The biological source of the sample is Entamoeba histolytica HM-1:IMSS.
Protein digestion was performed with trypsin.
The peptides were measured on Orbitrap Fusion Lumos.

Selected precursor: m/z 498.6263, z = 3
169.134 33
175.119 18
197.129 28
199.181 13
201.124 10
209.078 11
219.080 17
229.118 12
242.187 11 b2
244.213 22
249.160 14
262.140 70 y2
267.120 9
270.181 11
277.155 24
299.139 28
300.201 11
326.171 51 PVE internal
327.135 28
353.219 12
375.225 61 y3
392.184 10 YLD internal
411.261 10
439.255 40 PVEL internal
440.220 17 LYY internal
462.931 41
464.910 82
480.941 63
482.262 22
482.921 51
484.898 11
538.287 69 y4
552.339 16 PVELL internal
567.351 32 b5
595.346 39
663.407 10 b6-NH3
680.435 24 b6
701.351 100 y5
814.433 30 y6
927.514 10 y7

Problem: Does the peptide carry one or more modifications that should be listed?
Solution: The answer is no.

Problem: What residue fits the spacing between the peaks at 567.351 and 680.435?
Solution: For a gap of 113.084, the match is leucine or isoleucine (L/I), with residue mass 113.084.

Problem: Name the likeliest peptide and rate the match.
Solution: IKPVELLYYLDK
How sure: 99%

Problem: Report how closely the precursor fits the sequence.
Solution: The error is +2.0 ppm, given a calculated m/z of 498.6253.

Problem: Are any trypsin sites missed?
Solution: No site was missed.